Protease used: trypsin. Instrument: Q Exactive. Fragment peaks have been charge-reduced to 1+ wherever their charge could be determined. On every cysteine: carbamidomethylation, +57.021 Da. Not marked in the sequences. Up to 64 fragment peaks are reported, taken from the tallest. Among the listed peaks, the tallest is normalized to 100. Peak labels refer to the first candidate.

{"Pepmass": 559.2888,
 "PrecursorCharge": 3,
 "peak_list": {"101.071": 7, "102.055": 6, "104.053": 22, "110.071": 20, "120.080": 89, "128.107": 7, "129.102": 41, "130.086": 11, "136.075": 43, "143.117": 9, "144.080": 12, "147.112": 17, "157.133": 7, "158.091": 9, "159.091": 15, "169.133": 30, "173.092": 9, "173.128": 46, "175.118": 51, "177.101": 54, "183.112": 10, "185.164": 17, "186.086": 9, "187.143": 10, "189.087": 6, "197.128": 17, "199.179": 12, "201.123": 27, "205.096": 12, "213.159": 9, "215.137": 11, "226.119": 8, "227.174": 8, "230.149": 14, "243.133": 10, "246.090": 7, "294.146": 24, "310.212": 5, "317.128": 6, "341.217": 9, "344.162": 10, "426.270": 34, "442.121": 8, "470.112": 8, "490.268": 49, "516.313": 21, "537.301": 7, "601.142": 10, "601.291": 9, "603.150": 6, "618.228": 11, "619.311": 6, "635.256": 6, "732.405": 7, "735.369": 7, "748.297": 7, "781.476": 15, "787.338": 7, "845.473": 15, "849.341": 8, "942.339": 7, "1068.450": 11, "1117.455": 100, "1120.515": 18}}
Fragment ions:
y1 +K: 147.11
y2 +M[+15.9949]: 294.15
y4 +PV: 490.27
y5 +E: 619.31
y7 +LL: 845.47
b2 +GF: 205.10
b6: 635.26
y1-H2O: 129.10
y1-NH3: 130.09
y2-CH4SO: 230.15
y4-CH4SO: 426.27
y5-H2O: 601.29
y7-CH4SO: 781.48
b6-NH3: 618.23
a2: 177.10
int PVL: 310.21
int MNA: 317.13
int PVM[+15.9949]: 344.16
immonium E: 102.06
immonium M: 104.05
immonium F: 120.08
Proposed sequence: GFMNANPVLLEPVM[+15.9949]K
Confidence in the match: confident
Runners-up: none found
Mods: oxidation on M14
Matched intensity: 41%
Backbone bonds with an ion: 7 of 14
Residues the ladder does not order: G1-F2, M3-N6, P7-V8, P12-V13